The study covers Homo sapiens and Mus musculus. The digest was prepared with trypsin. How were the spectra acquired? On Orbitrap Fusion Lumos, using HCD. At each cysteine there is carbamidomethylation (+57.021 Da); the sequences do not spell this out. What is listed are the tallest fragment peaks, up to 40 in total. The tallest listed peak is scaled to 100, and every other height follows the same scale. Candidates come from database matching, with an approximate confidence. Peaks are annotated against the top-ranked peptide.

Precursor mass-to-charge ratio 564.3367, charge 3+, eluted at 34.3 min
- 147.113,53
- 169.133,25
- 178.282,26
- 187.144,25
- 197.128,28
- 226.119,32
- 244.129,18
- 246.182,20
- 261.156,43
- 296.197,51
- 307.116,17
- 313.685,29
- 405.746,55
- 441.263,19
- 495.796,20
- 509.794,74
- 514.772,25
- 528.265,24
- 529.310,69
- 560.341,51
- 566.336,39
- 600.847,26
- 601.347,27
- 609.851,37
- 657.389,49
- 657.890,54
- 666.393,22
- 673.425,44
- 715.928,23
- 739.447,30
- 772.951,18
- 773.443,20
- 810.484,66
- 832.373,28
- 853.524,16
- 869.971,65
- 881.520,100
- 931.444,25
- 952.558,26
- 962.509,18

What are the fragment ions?
* 147.113 = y1 +K
* 261.156 = y2 +N
* 560.341 = y5 +SLV
* 673.425 = y6 +I
* 952.558 = y9 +AAH
* 529.310 = b5
* 313.685 = b6(2+) +P
* 739.447 = b7 +L
* 810.484 = b8 +A
* 405.746 = b8(2+)
* 881.520 = b9 +A
* 441.263 = b9(2+)
* 509.794 = b10(2+) +H
* 566.336 = b11(2+) +I
* 609.851 = b12(2+) +S
* 666.393 = b13(2+) +L
* 715.928 = b14(2+) +V
* 772.951 = b15(2+) +N
* 244.129 = y2-NH3
* 600.847 = b12-H2O(2+)
* 657.389 = b13-H2O(2+)
* 853.524 = a9
* 601.347 = b12-H2O(2+) iso1
* 657.890 = b13-H2O(2+) iso1

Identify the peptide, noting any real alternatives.
RSITAPLAAHISLVNK [confident]

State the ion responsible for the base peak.
Ion: b9. m/z: 881.520. Corresponds to the first 9 residues (RSITAPLAA), charge 1+.